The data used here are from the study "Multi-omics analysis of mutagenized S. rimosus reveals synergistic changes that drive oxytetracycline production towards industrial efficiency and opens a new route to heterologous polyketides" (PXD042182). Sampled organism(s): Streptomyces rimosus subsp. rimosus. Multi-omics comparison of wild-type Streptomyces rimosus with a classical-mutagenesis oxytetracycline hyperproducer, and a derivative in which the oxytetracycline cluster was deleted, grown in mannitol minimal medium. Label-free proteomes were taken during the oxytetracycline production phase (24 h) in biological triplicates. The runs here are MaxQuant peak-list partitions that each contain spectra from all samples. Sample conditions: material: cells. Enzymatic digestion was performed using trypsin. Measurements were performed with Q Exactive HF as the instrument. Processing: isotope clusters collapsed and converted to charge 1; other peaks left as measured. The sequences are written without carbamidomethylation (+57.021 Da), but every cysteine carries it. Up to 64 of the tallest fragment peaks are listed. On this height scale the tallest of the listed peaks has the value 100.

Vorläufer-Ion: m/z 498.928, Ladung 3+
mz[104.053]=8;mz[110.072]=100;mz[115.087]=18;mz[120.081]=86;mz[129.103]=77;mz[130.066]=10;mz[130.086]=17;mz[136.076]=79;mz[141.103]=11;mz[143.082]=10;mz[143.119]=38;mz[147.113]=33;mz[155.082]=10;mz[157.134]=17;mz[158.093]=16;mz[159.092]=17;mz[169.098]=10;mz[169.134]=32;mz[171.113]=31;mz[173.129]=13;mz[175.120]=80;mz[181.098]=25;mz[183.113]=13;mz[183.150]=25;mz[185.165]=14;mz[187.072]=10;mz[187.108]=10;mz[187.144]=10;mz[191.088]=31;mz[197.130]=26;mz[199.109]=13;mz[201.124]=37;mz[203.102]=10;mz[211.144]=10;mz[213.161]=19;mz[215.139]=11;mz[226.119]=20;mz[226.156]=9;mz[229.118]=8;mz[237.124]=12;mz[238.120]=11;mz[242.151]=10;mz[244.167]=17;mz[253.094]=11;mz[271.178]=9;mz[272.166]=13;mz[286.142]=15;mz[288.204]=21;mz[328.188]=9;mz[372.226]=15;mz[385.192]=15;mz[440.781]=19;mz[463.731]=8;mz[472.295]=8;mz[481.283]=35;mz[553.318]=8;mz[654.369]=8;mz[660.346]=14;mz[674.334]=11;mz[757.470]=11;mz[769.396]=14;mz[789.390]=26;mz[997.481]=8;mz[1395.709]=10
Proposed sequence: VADVIAHEWGELR (secure)
Modifications: none; Calculated mass: 1493.7627 Da; Bonds covered: 9 of 12; Protein: Kynureninase (kynU, A0ABY3Z4V7)
Explained peaks:
mz[104.053]=8 [?];mz[110.072]=100 [imm(H)];mz[115.087]=18 [?];mz[120.081]=86 [?];mz[129.103]=77 [?];mz[130.066]=10 [?];mz[130.086]=17 [?];mz[136.076]=79 [?];mz[141.103]=11 [?];mz[143.082]=10 [?];mz[143.119]=38 [a2];mz[147.113]=33 [?];mz[155.082]=10 [?];mz[157.134]=17 [?];mz[158.093]=16 [y1-NH3];mz[159.092]=17 [imm(W)];mz[169.098]=10 [?];mz[169.134]=32 [?];mz[171.113]=31 [b2];mz[173.129]=13 [?];mz[175.120]=80 [y1];mz[181.098]=25 [?];mz[183.113]=13 [?];mz[183.150]=25 [?];mz[185.165]=14 [?];mz[187.072]=10 [?];mz[187.108]=10 [?];mz[187.144]=10 [?];mz[191.088]=31 [?];mz[197.130]=26 [?];mz[199.109]=13 [?];mz[201.124]=37 [?];mz[203.102]=10 [?];mz[211.144]=10 [?];mz[213.161]=19 [?];mz[215.139]=11 [?];mz[226.119]=20 [?];mz[226.156]=9 [?];mz[229.118]=8 [?];mz[237.124]=12 [?];mz[238.120]=11 [?];mz[242.151]=10 [?];mz[244.167]=17 [?];mz[253.094]=11 [?];mz[271.178]=9 [y2-NH3];mz[272.166]=13 [?];mz[286.142]=15 [b3];mz[288.204]=21 [y2];mz[328.188]=9 [int. DVI];mz[372.226]=15 [?];mz[385.192]=15 [?];mz[440.781]=19 [?];mz[463.731]=8 [y7++];mz[472.295]=8 [?];mz[481.283]=35 [?];mz[553.318]=8 [?];mz[654.369]=8 [?];mz[660.346]=14 [y5];mz[674.334]=11 [?];mz[757.470]=11 [?];mz[769.396]=14 [?];mz[789.390]=26 [y6];mz[997.481]=8 [y8];mz[1395.709]=10 [y12]